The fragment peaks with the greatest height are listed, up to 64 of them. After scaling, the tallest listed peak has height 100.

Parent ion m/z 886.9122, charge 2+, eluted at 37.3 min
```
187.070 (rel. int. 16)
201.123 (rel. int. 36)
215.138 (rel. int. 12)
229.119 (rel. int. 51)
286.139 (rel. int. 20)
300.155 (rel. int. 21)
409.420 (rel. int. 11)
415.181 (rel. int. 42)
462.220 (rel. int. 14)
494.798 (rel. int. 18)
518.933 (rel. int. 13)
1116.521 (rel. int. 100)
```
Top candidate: DLGEIEPAQDSGVAEDK
Confidence: 0.90
Modifications: none
Calculated monoisotopic mass: 1771.8112 Da
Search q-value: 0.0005
Measured neutral mass: 1771.810 Da
Peaks accounted for:
187.070 int. GE
201.123 a_2
229.119 b_2
286.139 b_3
300.155 int. LGE
415.181 b_4
462.220 y_4
1116.521 y_11

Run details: The sample analysed here came from Xenopus laevis. Proteins trypsin-digested overnight, desalted on ZipTip C18; nanoLC (50 cm PepMap C18, 98 min gradient) on Q Exactive Plus, full scan 70,000 resolution, HCD Top20 data-dependent MS/MS. Enzymatic digestion was performed using trypsin. MS instrument: Q Exactive Plus.